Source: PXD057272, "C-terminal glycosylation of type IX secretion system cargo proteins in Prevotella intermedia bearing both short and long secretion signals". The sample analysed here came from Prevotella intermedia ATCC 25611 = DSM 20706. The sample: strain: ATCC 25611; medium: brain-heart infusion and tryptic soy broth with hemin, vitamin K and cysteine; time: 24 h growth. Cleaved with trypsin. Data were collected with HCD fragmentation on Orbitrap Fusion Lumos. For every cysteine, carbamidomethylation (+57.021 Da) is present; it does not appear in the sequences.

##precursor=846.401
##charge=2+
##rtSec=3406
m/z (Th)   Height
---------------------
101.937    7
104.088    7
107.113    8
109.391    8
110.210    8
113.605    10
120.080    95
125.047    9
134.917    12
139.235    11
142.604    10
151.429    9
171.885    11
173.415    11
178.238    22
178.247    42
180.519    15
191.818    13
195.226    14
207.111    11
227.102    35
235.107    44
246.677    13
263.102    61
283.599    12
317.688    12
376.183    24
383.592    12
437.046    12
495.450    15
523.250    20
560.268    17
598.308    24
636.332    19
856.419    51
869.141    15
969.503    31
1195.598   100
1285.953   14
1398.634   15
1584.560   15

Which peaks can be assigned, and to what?
376.183 y3 +NDK; 523.250 y4 +F; 636.332 y5 +L; 856.419 y7 +GY; 969.503 y8 +I; 1195.598 y10 +PE; 598.308 y10++; 263.102 b2 +FD; 235.107 a2; 227.102 internal PE; 560.268 internal PEIGY; 120.080 immonium F

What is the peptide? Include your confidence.
FDFSPEIGYLFNDK
Confidence in the match: 99%

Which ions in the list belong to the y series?
y3, y4, y5, y7, y8 and y10.

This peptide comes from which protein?
Outer membrane protein beta-barrel domain-containing protein (CLI71_09310, A0A246ETZ5), residues 57 to 70; number of other genes with the same peptide: 9.

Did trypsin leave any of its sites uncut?
Count: 0.